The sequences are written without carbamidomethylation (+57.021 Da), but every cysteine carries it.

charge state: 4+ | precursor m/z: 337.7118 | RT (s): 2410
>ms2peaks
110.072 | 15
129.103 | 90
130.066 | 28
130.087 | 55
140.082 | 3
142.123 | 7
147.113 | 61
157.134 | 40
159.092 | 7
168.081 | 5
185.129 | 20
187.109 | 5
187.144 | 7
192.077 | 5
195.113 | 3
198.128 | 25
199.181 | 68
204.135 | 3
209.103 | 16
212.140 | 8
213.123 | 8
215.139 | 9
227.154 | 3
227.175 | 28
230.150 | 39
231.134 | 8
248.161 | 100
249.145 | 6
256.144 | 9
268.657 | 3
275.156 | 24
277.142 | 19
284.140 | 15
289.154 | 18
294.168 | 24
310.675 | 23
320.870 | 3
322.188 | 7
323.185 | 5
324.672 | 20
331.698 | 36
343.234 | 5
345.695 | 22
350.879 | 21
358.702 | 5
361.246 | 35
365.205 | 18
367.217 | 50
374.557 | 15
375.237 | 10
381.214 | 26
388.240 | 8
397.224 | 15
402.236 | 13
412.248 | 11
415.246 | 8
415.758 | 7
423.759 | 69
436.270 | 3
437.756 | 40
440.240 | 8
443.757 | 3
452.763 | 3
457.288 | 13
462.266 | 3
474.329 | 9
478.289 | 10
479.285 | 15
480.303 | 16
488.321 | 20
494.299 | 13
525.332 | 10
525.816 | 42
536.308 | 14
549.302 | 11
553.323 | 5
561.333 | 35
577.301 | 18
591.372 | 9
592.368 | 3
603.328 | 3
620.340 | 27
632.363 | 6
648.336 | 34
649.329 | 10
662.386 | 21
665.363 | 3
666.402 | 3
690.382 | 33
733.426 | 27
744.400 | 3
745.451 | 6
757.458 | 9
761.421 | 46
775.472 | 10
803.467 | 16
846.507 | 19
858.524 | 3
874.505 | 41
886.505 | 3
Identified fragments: imm H at 110.07 | y1-H2O at 129.10 | y1-NH3 at 130.09 | y1 at 147.11 | imm W at 159.09 | a2 at 199.18 | b2 at 227.18 | b6^3 at 230.15 | y2-NH3 at 231.13 | y2 at 248.16 | internal LAH at 322.19 | y3-H2O at 343.23 | y8^3 at 350.88 | y3 at 361.25 | internal AHR at 365.21 | y9^3 at 374.56 | internal PWL at 397.22 | y10^3 at 412.25 | b7^2 at 437.76 | internal RPW at 440.24 | y7^2 at 457.29 | y4 at 474.33 | internal LAHR at 478.29 | b8^2 at 494.30 | y8^2 at 525.82 | internal RPWL at 553.32 | y9^2 at 561.33 | internal HRPW at 577.30 | b5 at 591.37 | y6 at 757.46 | a7 at 846.51 | b7 at 874.51
Candidate peptides:
- LLAHRPWLITK | 0.99
Share of listed intensity explained: 47%
Observed mass: 1346.818 Da
Residues the ladder does not order: none

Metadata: organism=Homo sapiens. Proteolysis: trypsin. How were the ions fragmented? By HCD.